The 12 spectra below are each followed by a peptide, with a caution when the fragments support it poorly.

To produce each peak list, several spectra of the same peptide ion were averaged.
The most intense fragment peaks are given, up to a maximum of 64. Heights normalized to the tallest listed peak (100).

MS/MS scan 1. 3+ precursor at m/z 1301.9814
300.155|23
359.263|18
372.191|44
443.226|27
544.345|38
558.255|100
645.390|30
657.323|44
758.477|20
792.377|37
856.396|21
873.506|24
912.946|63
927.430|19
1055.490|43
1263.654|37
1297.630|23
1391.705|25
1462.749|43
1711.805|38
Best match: Q[Gln->pyro-Glu]FLADVPAHTSFTNAQLLEIMMAQDFQDLTGQVIK
Assignment confidence: very likely, 90%
Modifications: cyclisation to pyroglutamate on Q1
Elemental formula: C175H271N43O54S2
Explained intensity: 88%
Protein match: Protein phosphatase CheZ (cheZ, P0A9H9)
Peak identities: 359.263 (y3), 544.345 (y5), 645.390 (y6), 758.477 (y7), 873.506 (y8), 1263.654 (y11), 1391.705 (y12), 1462.749 (y13), 372.191 (b3), 443.226 (b4), 558.255 (b5), 657.323 (b6), 1297.630 (b12), 792.377 (b15^2+), 1711.805 (b16), 912.946 (b17^2+), 300.155 (internal-LAD)

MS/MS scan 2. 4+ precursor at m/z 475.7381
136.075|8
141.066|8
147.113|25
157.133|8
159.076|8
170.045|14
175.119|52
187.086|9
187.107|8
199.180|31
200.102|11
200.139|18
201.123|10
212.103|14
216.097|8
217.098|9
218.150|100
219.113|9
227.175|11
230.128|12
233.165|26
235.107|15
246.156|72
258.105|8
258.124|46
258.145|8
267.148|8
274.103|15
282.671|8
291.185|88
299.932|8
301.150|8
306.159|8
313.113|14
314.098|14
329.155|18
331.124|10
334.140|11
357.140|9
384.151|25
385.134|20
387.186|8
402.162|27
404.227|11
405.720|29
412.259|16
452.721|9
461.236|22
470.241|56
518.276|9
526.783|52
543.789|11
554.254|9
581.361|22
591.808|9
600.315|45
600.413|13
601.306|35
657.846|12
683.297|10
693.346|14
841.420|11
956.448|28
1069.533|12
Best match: QSDALGEFIENDHLRR
Assignment confidence: near certain, 99%
Modifications: none
Elemental formula: C80H126N26O28
Explained intensity: 44%
Protein match: Gamma-glutamylputrescine synthetase PuuA (puuA, P78061)
Peak identities: 175.119 (y1), 581.361 (y4), 291.185 (y4^2+), 405.720 (y6^2+), 470.241 (y7^2+), 526.783 (y8^2+), 600.315 (y9^2+), 693.346 (y11^2+), 216.097 (b2), 331.124 (b3), 402.162 (b4), 282.671 (y4-NH3^2+), 461.236 (y7-H2O^2+), 591.808 (y9-NH3^2+), 313.113 (b3-H2O), 314.098 (b3-NH3), 384.151 (b4-H2O), 385.134 (b4-NH3), 554.254 (b6-H2O), 683.297 (b7-H2O), 274.103 (internal-SDA), 334.140 (internal-GEF), 387.186 (internal-SDAL)

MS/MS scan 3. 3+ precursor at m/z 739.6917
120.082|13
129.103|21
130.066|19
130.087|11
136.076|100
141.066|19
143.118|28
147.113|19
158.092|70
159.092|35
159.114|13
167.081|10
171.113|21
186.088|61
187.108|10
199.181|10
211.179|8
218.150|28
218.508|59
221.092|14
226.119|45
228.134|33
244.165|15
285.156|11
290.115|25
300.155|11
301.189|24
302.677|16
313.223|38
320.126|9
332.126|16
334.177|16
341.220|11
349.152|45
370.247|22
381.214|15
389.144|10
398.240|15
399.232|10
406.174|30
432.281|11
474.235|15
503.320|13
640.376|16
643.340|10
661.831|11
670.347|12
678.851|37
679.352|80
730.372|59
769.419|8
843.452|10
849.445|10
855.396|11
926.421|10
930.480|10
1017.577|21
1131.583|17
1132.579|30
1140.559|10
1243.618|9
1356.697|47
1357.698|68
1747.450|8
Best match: PSLTLGC[Carbamidomethyl]GSWGGNSISENVGPK
Assignment confidence: very likely, 90%
Modifications: carbamidomethylation on C7
Elemental formula: C94H149N27O33S
Explained intensity: 18%
Protein match: Bifunctional aldehyde-alcohol dehydrogenase AdhE (adhE, P0A9Q7)
Peak identities: 147.113 (y1), 244.165 (y2), 301.189 (y3), 643.340 (y6), 730.372 (y7), 843.452 (y8), 930.480 (y9), 399.232 (b4), 129.103 (y1-H2O), 130.087 (y1-NH3), 1140.559 (y12-H2O), 167.081 (b2-H2O), 381.214 (b4-H2O), 855.396 (b9-H2O), 159.092 (immonium W)

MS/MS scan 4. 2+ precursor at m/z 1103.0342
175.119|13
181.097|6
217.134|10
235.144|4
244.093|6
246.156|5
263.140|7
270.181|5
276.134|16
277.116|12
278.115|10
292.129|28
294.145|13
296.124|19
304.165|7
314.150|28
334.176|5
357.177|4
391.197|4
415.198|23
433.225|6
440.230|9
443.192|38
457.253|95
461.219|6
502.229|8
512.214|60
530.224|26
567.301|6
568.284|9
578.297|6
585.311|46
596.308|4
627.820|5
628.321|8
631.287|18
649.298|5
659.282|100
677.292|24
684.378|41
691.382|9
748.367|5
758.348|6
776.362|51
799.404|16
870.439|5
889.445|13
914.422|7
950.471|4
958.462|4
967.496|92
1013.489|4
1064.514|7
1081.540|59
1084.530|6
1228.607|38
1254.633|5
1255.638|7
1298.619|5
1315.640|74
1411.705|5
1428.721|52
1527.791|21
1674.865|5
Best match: Q[Gln->pyro-Glu]SPFSFVLSFN[Deamidated]PADVQPNAR
Assignment confidence: near certain, 99%
Modifications: cyclisation to pyroglutamate on Q1 and deamidation on N11
Elemental formula: C101H145N25O31
Explained intensity: 61%
Protein match: Uncharacterized lipoprotein YbaY (ybaY, P77717)
Peak identities: 175.119 (y1), 246.156 (y2), 457.253 (y4), 585.311 (y5), 684.378 (y6), 799.404 (y7), 870.439 (y8), 967.496 (y9), 296.124 (b3), 443.192 (b4), 530.224 (b5), 677.292 (b6), 776.362 (b7), 889.445 (b8), 440.230 (y4-NH3), 568.284 (y5-NH3), 950.471 (y9-NH3), 1064.514 (y10-H2O), 1298.619 (y12-H2O), 1411.705 (y13-H2O), 278.115 (b3-H2O), 512.214 (b5-H2O), 659.282 (b6-H2O), 758.348 (b7-H2O), 958.462 (b9-H2O), 415.198 (a4), 502.229 (a5), 649.298 (a6), 748.367 (a7), 334.176 (internal-SFV), 578.297 (internal-PFSFV), 691.382 (internal-PFSFVL)

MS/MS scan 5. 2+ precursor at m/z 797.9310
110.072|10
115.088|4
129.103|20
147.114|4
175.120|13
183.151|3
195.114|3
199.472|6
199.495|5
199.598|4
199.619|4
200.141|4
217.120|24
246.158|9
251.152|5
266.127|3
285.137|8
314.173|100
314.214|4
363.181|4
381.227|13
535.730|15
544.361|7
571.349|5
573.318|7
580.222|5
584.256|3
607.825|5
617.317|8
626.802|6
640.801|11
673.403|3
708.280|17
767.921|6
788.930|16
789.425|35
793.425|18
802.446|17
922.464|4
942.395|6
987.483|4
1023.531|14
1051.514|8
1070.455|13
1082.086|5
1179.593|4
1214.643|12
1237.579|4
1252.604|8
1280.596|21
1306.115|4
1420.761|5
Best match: Q[Gln->pyro-Glu]IRPLSDEEKAGLR
Assignment confidence: very likely, 90%
Modifications: cyclisation to pyroglutamate on Q1
Elemental formula: C68H115N21O23
Explained intensity: 32%
Protein match: Protein YrdA (yrdA, P0A9W9)
Peak identities: 175.120 (y1), 544.361 (y5), 673.403 (y6), 802.446 (y7), 1214.643 (y11), 607.825 (y11^2+), 381.227 (b3), 793.425 (b7), 922.464 (b8), 1051.514 (b9), 1179.593 (b10), 1420.761 (b13), 987.483 (y9-NH3), 617.317 (b11-NH3^2+), 788.930 (prec-H2O^2+), 789.425 (prec-NH3^2+)

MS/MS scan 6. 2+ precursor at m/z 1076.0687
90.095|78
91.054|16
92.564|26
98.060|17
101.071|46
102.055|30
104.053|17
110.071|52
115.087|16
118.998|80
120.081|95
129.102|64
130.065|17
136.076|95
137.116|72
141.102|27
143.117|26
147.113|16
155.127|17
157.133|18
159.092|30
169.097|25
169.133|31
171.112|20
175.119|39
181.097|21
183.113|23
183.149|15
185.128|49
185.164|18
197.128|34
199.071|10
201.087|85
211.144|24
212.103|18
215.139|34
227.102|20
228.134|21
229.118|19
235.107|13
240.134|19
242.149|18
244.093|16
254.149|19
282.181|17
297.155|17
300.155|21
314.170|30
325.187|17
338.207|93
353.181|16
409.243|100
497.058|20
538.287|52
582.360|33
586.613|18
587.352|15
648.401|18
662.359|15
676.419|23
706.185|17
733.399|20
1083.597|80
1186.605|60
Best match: Q[Gln->pyro-Glu]LLAEVQSICPPGVTIMNVR
Assignment confidence: very likely, 90%
Modifications: cyclisation to pyroglutamate on Q1
Elemental formula: C94H159N25O28S2
Explained intensity: 30%
Protein match: UTP--glucose-1-phosphate uridylyltransferase (galF, P0AAB6)
Peak identities: 175.119 (y1), 733.399 (y6), 1083.597 (y10), 1186.605 (y11), 338.207 (b3), 409.243 (b4), 538.287 (b5), 197.128 (a2), 254.149 (internal-PGV), 300.155 (internal-AEV), 314.170 (internal-LAE), 101.071 (immonium Q), 102.055 (immonium E), 104.053 (immonium M)

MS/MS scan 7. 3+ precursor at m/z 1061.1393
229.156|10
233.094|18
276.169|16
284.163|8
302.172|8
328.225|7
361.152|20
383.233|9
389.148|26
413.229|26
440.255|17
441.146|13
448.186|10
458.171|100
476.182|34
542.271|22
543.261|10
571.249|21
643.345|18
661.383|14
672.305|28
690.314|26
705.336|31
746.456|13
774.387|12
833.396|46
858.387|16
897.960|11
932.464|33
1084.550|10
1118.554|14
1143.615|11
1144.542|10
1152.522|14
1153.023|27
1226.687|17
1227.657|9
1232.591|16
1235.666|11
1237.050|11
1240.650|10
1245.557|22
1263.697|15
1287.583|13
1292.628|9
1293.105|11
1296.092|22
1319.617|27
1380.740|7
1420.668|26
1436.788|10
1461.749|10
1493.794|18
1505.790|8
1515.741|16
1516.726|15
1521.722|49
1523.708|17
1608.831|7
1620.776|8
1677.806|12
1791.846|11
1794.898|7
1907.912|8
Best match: Q[Gln->pyro-Glu]NYALTWN[Deamidated]GGWDNGVTTSNWVQYEHTR
Assignment confidence: likely, 70%
Also possible: Q[Gln->pyro-Glu]NYALTWNGGWDN[Deamidated]GVTTSNWVQYEHTR (long shot, 25%)
Protein match: Ferrienterobactin receptor (fepA, P05825)
Peak identities (first sequence): 276.169 (y2), 413.229 (y3), 542.271 (y4), 705.336 (y5), 833.396 (y6), 932.464 (y7), 1118.554 (y8), 1232.591 (y9), 1319.617 (y10), 1420.668 (y11), 1521.722 (y12), 1620.776 (y13), 1677.806 (y14), 1791.846 (y15), 389.148 (b3), 1152.522 (y20-H2O^2+), 1245.557 (y21-H2O^2+), 1296.092 (y22-H2O^2+), 361.152 (a3), 284.163 (internal-VTT-H2O), 302.172 (internal-VTT), 1153.023 (y20-H2O^2+ M+1)

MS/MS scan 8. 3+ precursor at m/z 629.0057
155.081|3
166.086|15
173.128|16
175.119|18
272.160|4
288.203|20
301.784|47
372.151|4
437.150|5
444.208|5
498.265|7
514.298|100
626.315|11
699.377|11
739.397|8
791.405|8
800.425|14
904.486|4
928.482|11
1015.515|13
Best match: QSDLISILSGATAPEQVR
Assignment confidence: very likely, 90%
Modifications: none
Elemental formula: C80H137N23O29
Explained intensity: 28%
Protein match: NADH-specific methylglyoxal reductase (ydjG, P77256)
Peak identities: 175.119 (y1), 699.377 (y6), 800.425 (y7), 928.482 (y9), 1015.515 (y10), 444.208 (b4), 626.315 (b6-H2O), 739.397 (b7-H2O)

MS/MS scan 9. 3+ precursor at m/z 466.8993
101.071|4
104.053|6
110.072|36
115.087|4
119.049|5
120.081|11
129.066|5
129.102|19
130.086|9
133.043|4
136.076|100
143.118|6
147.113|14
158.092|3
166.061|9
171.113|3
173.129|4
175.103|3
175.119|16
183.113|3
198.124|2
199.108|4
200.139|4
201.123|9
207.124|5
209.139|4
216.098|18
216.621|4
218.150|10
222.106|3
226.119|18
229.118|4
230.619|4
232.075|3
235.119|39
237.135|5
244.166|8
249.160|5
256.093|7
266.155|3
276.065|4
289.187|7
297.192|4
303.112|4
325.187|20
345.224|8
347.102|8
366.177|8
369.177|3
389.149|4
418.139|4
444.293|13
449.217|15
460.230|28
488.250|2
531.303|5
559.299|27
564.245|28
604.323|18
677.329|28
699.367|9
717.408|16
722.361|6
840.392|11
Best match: PHPQVYLDC[Carbamidomethyl]AAK
Assignment confidence: near certain, 99%
Modifications: carbamidomethylation on C9
Elemental formula: C62H95N17O18S
Explained intensity: 70%
Protein match: Hexitol phosphatase B (hxpB, P77247)
Peak identities: 147.113 (y1), 218.150 (y2), 289.187 (y3), 449.217 (y4), 564.245 (y5), 677.329 (y6), 840.392 (y7), 235.119 (b2), 460.230 (b4), 230.619 (b4^2+), 559.299 (b5), 722.361 (b6), 129.102 (y1-H2O), 130.086 (y1-NH3), 200.139 (y2-H2O), 201.123 (y2-NH3), 222.106 (b4-NH3^2+), 207.124 (a2), 531.303 (a5), 198.124 (internal-PQ-CO), 226.119 (internal-PQ), 229.118 (internal-LD), 232.075 (internal-C[Carbamidomethyl]A), 276.065 (internal-DC[Carbamidomethyl]), 303.112 (internal-C[Carbamidomethyl]AA), 325.187 (internal-PQV), 347.102 (internal-DC[Carbamidomethyl]A), 389.149 (internal-LDC[Carbamidomethyl]), 418.139 (internal-DC[Carbamidomethyl]AA), 488.250 (internal-PQVY), 101.071 (immonium Q), 110.072 (immonium H), 133.043 (immonium C(cam)), 136.076 (immonium Y)

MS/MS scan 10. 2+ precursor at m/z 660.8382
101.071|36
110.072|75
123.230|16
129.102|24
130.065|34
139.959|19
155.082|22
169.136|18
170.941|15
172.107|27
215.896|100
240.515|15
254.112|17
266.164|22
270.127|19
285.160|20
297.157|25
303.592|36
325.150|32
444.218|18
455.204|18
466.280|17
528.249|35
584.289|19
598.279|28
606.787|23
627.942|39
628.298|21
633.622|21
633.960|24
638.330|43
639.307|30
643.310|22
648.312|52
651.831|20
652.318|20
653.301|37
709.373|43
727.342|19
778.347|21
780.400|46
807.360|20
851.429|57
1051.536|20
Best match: QAAAQAAAGDSLDK[Label:2H(4)]
Assignment confidence: very likely, 90%
Modifications: a SILAC label on K14
Elemental formula: C53H85[2H]4N17O22
Explained intensity: 30%
Protein match: Signal peptidase I (lepB, P00803)
Peak identities: 266.164 (y2), 466.280 (y4), 638.330 (y6), 709.373 (y7), 780.400 (y8), 851.429 (y9), 254.112 (b3-NH3), 325.150 (b4-NH3), 101.071 (a1), 172.107 (a2), 651.831 (prec-H2O^2+), 652.318 (prec-NH3^2+)

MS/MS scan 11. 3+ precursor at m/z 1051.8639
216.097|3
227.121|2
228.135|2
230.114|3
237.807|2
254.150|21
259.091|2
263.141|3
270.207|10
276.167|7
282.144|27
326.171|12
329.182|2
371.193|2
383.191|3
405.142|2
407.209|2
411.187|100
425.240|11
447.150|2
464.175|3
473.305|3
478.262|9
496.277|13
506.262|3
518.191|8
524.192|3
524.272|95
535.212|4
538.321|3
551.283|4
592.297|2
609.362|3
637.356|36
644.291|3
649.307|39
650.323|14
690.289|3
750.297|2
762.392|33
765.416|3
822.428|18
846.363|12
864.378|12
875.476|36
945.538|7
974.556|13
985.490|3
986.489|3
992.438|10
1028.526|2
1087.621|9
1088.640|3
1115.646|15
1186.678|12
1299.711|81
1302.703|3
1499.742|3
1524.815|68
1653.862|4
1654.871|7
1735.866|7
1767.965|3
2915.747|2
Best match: Q[Gln->pyro-Glu]GIELIQGYDASQ[Deamidated]LEPQPDLVIIGNAMTR
Assignment confidence: very likely, 85%
Also possible: Q[Gln->pyro-Glu]GIELIQGYDASQLEPQ[Deamidated]PDLVIIGNAMTR (long shot, 10%)
Modifications: cyclisation to pyroglutamate on Q1 and deamidation on Q13
Elemental formula: C138H221N35O47S
Explained intensity: 79%
Protein match: UDP-N-acetylmuramate--L-alanyl-gamma-D-glutamyl-meso-2,6-diaminoheptandioate ligase (mpl, P37773)
Peak identities (first sequence): 276.167 (y2), 407.209 (y3), 649.307 (y6), 762.392 (y7), 875.476 (y8), 974.556 (y9), 1087.621 (y10), 1299.711 (y12), 1524.815 (y14), 1653.862 (y15), 282.144 (b3), 411.187 (b4), 524.272 (b5), 637.356 (b6), 765.416 (b7), 822.428 (b8), 985.490 (b9), 506.262 (b5-H2O), 254.150 (a3), 383.191 (a4), 496.277 (a5), 609.362 (a6), 326.171 (internal-PDL), 425.240 (internal-PDLV), 464.175 (internal-QGYD), 538.321 (internal-PDLVI), 551.283 (internal-PQPDL), 986.489 (b9 M+1), 1088.640 (y10 M+1), 1654.871 (y15 M+1)

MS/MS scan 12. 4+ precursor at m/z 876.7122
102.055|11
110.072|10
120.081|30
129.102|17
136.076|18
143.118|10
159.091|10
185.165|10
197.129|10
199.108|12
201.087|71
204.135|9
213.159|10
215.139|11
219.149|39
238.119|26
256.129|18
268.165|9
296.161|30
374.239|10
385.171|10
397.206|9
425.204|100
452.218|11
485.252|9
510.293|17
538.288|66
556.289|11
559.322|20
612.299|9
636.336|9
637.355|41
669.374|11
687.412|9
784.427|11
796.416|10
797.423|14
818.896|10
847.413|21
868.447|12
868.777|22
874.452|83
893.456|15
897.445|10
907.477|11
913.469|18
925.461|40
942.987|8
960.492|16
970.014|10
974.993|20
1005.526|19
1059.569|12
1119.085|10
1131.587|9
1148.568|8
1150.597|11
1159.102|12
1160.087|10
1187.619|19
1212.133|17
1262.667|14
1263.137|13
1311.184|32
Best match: Q[Gln->pyro-Glu]IAEIVFVPTGENLAIIEHTDVDESLKGQGIGK
Assignment confidence: near certain, 99%
Modifications: cyclisation to pyroglutamate on Q1
Elemental formula: C156H251N39O52
Explained intensity: 65%
Protein match: Uncharacterized protein YjdJ (yjdJ, P39274)
Peak identities: 204.135 (y2), 374.239 (y4), 559.322 (y6), 687.412 (y7), 1131.587 (y11), 913.469 (y17^2+), 970.014 (y18^2+), 1005.526 (y19^2+), 1119.085 (y21^2+), 1212.133 (y23^2+), 1262.667 (y24^2+), 1311.184 (y25^2+), 874.452 (y25^3+), 907.477 (y26^3+), 296.161 (b3), 425.204 (b4), 538.288 (b5), 637.355 (b6), 784.427 (b7), 129.102 (y1-H2O), 197.129 (a2), 268.165 (a3), 397.206 (a4), 510.293 (a5), 185.165 (internal-IV-CO), 199.108 (internal-PT), 201.087 (internal-AE), 213.159 (internal-IV), 238.119 (internal-PTG-H2O), 256.129 (internal-PTG), 385.171 (internal-PTGE), 612.299 (internal-PTGENL), 102.055 (immonium E), 110.072 (immonium H), 120.081 (immonium F)

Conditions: The sample was prepared from Escherichia coli. The technique used to fragment the peptides was HCD.